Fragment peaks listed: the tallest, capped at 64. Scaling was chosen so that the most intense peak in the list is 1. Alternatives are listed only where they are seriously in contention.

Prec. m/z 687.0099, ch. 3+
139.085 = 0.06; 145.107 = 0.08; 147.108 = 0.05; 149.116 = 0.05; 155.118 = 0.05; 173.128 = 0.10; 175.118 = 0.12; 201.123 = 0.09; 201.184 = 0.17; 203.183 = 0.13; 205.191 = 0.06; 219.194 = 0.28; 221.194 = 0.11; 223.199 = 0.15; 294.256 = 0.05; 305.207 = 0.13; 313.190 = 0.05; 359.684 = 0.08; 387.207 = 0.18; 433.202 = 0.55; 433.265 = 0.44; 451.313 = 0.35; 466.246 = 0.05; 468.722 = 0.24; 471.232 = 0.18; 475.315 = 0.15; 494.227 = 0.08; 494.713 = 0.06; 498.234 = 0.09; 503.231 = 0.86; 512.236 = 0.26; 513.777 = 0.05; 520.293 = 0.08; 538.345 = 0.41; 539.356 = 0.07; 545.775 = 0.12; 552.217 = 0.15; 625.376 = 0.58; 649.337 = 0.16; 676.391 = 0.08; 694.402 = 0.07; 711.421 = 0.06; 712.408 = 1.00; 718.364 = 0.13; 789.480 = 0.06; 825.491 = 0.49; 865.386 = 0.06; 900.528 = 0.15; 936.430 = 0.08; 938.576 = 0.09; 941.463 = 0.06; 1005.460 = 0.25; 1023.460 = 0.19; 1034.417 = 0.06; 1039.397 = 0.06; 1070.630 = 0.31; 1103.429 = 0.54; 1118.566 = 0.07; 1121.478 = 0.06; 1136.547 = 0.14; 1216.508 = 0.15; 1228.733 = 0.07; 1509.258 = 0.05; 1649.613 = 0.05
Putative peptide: [iTRAQ8plex]-QSES[Phospho]M[Oxidation]ASILSSSK[iTRAQ8plex], probability 99%
Mass error: -4.2 ppm
Share of listed intensity explained: 48%
Backbone bonds with an ion: 10 of 12
Interpreted peaks:
139.085 = 0.06 = ?; 145.107 = 0.08 = ?; 147.108 = 0.05 = ?; 149.116 = 0.05 = ?; 155.118 = 0.05 = ?; 173.128 = 0.10 = internal-SI-CO; 175.118 = 0.12 = ?; 201.123 = 0.09 = internal-SI; 201.184 = 0.17 = ?; 203.183 = 0.13 = ?; 205.191 = 0.06 = ?; 219.194 = 0.28 = ?; 221.194 = 0.11 = ?; 223.199 = 0.15 = ?; 294.256 = 0.05 = ?; 305.207 = 0.13 = whole tag; 313.190 = 0.05 = y3++; 359.684 = 0.08 = ?; 387.207 = 0.18 = ?; 433.202 = 0.55 = ?; 433.265 = 0.44 = b1+; 451.313 = 0.35 = y1+; 466.246 = 0.05 = ?; 468.722 = 0.24 = ?; 471.232 = 0.18 = ?; 475.315 = 0.15 = ?; 494.227 = 0.08 = ?; 494.713 = 0.06 = ?; 498.234 = 0.09 = ?; 503.231 = 0.86 = ?; 512.236 = 0.26 = ?; 513.777 = 0.05 = ?; 520.293 = 0.08 = b2+; 538.345 = 0.41 = y2+; 539.356 = 0.07 = y2+ M+1; 545.775 = 0.12 = ?; 552.217 = 0.15 = ?; 625.376 = 0.58 = y3+; 649.337 = 0.16 = b3+; 676.391 = 0.08 = ?; 694.402 = 0.07 = y4-H2O+; 711.421 = 0.06 = ?; 712.408 = 1.00 = y4+; 718.364 = 0.13 = b4-H3PO4+; 789.480 = 0.06 = ?; 825.491 = 0.49 = y5+; 865.386 = 0.06 = b5-H3PO4+; 900.528 = 0.15 = ?; 936.430 = 0.08 = b6-H3PO4+; 938.576 = 0.09 = y6+; 941.463 = 0.06 = ?; 1005.460 = 0.25 = ?; 1023.460 = 0.19 = b7-H3PO4+; 1034.417 = 0.06 = b6+; 1039.397 = 0.06 = ?; 1070.630 = 0.31 = ?; 1103.429 = 0.54 = b7-H2O+; 1118.566 = 0.07 = ?; 1121.478 = 0.06 = ?; 1136.547 = 0.14 = b8-H3PO4+; 1216.508 = 0.15 = b8-H2O+; 1228.733 = 0.07 = ?; 1509.258 = 0.05 = ?; 1649.613 = 0.05 = ?

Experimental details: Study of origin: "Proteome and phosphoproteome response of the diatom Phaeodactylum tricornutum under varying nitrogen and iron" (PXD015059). Derived from Phaeodactylum tricornutum. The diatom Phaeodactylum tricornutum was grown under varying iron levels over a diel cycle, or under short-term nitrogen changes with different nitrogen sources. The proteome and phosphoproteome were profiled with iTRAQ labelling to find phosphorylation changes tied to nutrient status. Sample details: material: cells; fraction: fraction 2. The data come from LTQ Orbitrap Velos.